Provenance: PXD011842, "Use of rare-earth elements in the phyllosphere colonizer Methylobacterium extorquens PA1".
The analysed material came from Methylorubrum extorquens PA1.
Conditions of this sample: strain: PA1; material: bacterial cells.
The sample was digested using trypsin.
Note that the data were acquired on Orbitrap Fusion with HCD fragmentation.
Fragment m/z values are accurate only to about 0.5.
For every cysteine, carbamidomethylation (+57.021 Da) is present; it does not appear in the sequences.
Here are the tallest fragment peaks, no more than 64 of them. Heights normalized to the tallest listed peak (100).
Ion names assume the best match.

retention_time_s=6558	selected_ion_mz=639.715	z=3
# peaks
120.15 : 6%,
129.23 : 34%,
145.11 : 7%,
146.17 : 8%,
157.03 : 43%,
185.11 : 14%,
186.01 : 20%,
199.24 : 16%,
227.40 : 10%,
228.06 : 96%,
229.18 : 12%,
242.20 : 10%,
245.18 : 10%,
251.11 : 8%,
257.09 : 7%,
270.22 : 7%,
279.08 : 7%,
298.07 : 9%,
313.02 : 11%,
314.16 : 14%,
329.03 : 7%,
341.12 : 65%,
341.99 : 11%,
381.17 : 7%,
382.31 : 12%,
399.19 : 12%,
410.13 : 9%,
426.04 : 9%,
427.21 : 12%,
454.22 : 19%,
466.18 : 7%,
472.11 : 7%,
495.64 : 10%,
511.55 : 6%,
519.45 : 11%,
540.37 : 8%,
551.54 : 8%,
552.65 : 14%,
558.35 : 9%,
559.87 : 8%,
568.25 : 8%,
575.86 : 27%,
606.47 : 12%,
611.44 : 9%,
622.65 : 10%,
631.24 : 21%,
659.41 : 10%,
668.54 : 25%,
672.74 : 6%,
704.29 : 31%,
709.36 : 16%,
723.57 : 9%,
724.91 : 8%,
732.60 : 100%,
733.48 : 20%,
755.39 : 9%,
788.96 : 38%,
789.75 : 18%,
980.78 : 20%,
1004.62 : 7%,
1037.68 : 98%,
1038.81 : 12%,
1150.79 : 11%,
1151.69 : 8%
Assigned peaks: 157.03 [b1] | 228.06 [b2] | 251.11 [y5++] | 341.12 [b3] | 454.22 [b4] | 519.45 [y11++] | 575.86 [y12++] | 659.41 [y14-H2O++] | 668.54 [y14++] | 704.29 [y15++] | 709.36 [y7] | 732.60 [y16++] | 788.96 [y17++] | 1037.68 [y11] | 1038.81 [y11 M+1]
First choice: [Carbamyl]-IALIGAGQIGGTLAHLAGLK
How sure: highly likely, 90%
Chemical formula: C86H149N25O24; Calculated mass: 1916.1207 Da; Bond coverage: 10 of 19; Source protein: Malate dehydrogenase (mdh, A9W386); Measured neutral mass: 1916.123 Da; Residues the ladder does not order: G7-Q8, G10-L13, A14-H15, L16-K20